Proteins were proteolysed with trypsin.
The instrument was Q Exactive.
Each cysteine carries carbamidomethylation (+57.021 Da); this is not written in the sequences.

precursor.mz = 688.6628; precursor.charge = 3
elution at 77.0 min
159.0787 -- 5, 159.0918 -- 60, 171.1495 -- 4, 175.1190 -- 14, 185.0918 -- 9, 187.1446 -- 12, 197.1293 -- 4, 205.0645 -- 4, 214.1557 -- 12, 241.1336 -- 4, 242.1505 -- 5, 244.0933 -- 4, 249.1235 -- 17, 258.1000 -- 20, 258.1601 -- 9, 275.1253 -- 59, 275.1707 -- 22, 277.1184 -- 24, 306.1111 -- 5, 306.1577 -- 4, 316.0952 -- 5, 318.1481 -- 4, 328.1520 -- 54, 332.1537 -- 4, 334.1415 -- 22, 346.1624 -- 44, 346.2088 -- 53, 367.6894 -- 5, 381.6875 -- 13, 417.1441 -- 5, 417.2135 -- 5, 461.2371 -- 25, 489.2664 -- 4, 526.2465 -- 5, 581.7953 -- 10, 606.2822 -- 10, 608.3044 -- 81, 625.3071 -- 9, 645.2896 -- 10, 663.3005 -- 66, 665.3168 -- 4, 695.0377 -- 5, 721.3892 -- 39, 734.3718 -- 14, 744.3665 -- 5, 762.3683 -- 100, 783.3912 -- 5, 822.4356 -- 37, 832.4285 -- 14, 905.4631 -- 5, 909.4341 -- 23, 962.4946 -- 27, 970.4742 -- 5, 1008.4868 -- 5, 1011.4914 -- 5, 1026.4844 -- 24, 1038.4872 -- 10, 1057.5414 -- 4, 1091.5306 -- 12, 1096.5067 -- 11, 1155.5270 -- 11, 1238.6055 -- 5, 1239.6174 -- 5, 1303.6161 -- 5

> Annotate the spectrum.
275.1707 (y3) | 346.2088 (y4) | 461.2371 (y5) | 608.3044 (y6) | 721.3892 (y7) | 822.4356 (y8) | 1026.4844 (y10) | 1155.5270 (y11) | 275.1253 (b2) | 346.1624 (b3) | 606.2822 (b5) | 663.3005 (b6) | 332.1537 (b6 2+) | 762.3683 (b7) | 381.6875 (b7 2+) | 909.4341 (b8) | 1038.4872 (b9) | 962.4946 (y10-CH4SO) | 1008.4868 (y10-H2O) | 1091.5306 (y11-CH4SO) | 1238.6055 (y12-CH4SO) | 328.1520 (b3-H2O) | 645.2896 (b6-H2O) | 734.3718 (a7) | 205.0645 (internal-GM[Oxidation]) | 244.0933 (internal-DAG) | 249.1235 (internal-FE-CO) | 277.1184 (internal-FE) | 306.1111 (internal-GM[Oxidation]T) | 306.1577 (internal-HAP) | 334.1415 (internal-FEG) | 417.2135 (internal-PYGV) | 1239.6174 (y12-CH4SO M+1)

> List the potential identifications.
HHAPYGVFEGM[Oxidation]TIFDAGAK
How sure: 0.99

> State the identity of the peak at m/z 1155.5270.
At m/z 1155.5270 the ion is y11, which denotes the last 11 residues (EGMTIFDAGAK), charge 1+.

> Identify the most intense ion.
The peak at m/z 762.3683 comes from b7, that is, the first 7 residues (HHAPYGV), charge 1+.

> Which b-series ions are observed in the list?
b2, b3, b5, b6, b7, b8 and b9.